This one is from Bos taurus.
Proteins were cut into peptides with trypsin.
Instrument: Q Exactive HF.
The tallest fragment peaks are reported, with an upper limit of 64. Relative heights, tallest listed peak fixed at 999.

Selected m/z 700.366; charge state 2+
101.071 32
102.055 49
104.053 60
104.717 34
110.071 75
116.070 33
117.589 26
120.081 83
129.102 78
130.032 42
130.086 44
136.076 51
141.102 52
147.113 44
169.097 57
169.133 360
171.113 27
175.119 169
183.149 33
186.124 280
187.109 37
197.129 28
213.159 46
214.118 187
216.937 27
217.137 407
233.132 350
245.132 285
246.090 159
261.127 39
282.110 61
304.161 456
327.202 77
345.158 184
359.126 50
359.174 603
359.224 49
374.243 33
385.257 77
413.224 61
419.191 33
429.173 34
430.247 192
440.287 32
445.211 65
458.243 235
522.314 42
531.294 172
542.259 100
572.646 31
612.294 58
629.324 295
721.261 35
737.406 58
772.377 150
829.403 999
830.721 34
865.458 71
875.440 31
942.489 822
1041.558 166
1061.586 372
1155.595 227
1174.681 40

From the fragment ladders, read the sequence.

The neutral mass is 1398.717 Da for the 2+ precursor at m/z 700.366.

We read the y series from the C-terminus, starting from water plus a proton (19.018):
y1 175.119: +156.101 = R
y2 304.161: +129.042 = E
y3 419.191: +115.030 = D
y5 629.324: +210.133 = a gap that could be L/I + P
y6 772.377: +143.053 = E(+14.02)
y7 829.403: +57.026 = G
y8 942.489: +113.086 = L/I
y9 1041.558: +99.069 = V
y10 1155.595: +114.037 = N
The whole peptide (MH+) lies 244.13 above the last y ion, matching a gap that could be F + P, or L/I + M

Here is the b series, read from the N-terminus and starting from a proton (1.007):
b2 245.132: +244.125 = a gap that could be F + P, or L/I + M
b3 359.174: +114.042 = N
b4 458.243: +99.069 = V

Putting the steps together: <gap 244.125>NVLGE[Methyl]<gap 210.133>DER. This is not a full sequence. Leu and Ile weigh the same, so both are written L.

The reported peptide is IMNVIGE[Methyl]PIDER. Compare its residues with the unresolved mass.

IM weighs 244.125, for the gap of 244.125.
PI weighs 210.137, for the gap of 210.133.
Its calculated mass is 1398.718 Da, and the precursor gives 1398.717.

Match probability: 90%
Peak assignments: y7+ at 829.403 | y8+ at 942.489 | b3+ at 359.174 | y2+ at 304.161 | a2+ at 217.137 | y5+ at 629.324 | b2+ at 245.132 | internal NV-CO at 186.124 | b4+ at 458.243 | y10+ at 1155.595 | a4+ at 430.247 | internal NV at 214.118 | internal MNV at 345.158 | y1+ at 175.119 | y9+ at 1041.558 | internal MN at 246.090 | y6+ at 772.377 | internal NVI at 327.202 | imm(M) at 104.053 | y5-NH3+ at 612.294 | imm(E) at 102.055 | internal VI at 213.159 | y3+ at 419.191 | internal IG at 171.113